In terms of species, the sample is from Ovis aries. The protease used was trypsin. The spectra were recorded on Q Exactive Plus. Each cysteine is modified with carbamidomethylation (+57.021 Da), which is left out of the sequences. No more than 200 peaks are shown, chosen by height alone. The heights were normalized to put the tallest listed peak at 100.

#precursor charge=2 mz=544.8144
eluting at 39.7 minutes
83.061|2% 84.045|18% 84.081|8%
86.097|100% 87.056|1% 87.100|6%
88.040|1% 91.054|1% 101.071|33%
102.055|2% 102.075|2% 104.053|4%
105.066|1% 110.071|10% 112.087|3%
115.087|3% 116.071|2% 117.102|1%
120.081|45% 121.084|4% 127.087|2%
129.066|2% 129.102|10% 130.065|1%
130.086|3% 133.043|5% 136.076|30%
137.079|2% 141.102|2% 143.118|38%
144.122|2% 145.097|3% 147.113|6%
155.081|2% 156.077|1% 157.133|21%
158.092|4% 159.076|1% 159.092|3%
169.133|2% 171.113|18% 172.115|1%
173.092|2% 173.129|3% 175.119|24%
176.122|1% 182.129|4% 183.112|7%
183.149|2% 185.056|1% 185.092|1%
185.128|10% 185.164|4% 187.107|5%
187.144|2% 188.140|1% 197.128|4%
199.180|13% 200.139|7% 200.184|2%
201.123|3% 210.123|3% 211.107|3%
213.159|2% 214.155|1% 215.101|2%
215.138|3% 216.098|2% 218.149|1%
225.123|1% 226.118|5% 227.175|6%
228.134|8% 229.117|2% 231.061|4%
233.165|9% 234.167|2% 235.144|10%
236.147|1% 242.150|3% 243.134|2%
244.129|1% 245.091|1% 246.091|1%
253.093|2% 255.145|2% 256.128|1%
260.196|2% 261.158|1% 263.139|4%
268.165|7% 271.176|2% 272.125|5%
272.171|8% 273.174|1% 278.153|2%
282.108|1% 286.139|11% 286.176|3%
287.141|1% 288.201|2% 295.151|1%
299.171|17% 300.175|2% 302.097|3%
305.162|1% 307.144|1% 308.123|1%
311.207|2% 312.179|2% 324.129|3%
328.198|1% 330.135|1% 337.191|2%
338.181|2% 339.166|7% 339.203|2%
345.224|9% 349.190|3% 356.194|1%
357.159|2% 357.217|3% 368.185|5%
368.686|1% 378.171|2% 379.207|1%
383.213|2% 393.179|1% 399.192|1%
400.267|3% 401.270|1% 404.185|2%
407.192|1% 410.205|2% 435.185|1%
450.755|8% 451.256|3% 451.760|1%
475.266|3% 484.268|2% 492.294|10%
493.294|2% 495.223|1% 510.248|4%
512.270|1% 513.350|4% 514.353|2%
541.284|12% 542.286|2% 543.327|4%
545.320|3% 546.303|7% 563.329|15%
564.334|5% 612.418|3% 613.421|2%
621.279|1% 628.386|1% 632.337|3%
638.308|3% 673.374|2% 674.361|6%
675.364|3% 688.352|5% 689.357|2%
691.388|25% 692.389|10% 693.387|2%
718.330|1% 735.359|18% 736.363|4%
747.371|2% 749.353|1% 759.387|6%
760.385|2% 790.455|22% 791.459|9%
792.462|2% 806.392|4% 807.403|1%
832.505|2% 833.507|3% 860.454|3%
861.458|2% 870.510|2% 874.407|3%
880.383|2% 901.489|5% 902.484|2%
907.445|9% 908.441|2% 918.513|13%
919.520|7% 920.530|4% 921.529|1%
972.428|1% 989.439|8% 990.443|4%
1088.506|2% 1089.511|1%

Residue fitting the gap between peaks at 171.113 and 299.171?
Peak-to-peak difference 128.058; matches glutamine (Q), residue mass 128.059.

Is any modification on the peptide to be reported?
No reportable modification.

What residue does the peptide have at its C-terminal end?
R, that is, arginine.

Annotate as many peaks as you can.
175.119,y1
288.201,y2
345.224,y3
492.294,y4
563.329,y5
691.388,y6
790.455,y7
918.513,y8
171.113,b2
299.171,b3
158.092,y1-17
328.198,y3-17
475.266,y4-17
674.361,y6-17
901.489,y8-17
143.118,a2
271.176,a3
200.139,int(VQ-28)
228.134,int(VQ)
356.194,int(QVQ)
84.045,imm. Q-17
86.097,imm. L/I
101.071,imm. Q
112.087,imm. R-17
120.081,imm. F
87.100,imm. L/I isotope
102.075,imm. Q isotope
121.084,imm. F isotope
144.122,a2 isotope
172.115,b2 isotope
176.122,y1 isotope
300.175,b3 isotope
493.294,y4 isotope
564.334,y5 isotope
675.364,y6-17 isotope
692.389,y6 isotope
693.387,y6 2nd isotope
791.459,y7 isotope
792.462,y7 2nd isotope
919.520,y8 isotope
920.530,y8 2nd isotope
921.529,y8 3rd isotope

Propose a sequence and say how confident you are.
AVQVQAFGIR 99%

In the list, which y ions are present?
y1, y2, y3, y4, y5, y6, y7 and y8.